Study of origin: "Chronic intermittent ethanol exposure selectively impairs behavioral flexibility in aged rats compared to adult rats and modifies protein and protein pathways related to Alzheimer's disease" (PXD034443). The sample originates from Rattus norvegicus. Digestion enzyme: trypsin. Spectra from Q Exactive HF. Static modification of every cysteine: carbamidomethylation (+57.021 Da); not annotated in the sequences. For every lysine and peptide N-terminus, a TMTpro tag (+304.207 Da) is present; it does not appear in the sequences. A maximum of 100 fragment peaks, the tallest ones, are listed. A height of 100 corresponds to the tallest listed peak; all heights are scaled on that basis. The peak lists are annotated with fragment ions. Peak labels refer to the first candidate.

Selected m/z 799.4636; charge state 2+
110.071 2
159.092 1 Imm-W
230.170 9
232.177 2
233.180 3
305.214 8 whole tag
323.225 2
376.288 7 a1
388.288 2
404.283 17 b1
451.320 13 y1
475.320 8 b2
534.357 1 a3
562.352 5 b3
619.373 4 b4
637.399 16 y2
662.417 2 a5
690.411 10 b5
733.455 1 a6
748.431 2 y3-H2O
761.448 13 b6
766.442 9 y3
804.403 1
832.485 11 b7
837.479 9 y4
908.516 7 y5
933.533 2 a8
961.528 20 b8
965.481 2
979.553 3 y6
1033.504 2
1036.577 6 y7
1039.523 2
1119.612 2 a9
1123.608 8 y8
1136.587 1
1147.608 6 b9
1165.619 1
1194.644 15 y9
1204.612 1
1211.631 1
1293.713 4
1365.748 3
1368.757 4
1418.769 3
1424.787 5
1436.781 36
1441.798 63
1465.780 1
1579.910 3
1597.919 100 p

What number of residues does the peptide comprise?
Length: 10 residues.

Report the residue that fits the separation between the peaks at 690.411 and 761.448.
The step is 71.037; alanine (A) has residue mass 71.037 and matches it.

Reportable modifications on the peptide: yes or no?
None to report.

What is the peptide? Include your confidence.
VASGAAAEWK
ID confidence: 0.99

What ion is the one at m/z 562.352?
Assignment for m/z 562.352: b3, i.e. the first 3 residues (VAS), charge 1+.

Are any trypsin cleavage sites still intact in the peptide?
No, none.

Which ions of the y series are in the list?
y1, y2, y3, y4, y5, y6, y7, y8 and y9.

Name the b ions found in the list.
b1, b2, b3, b4, b5, b6, b7, b8 and b9.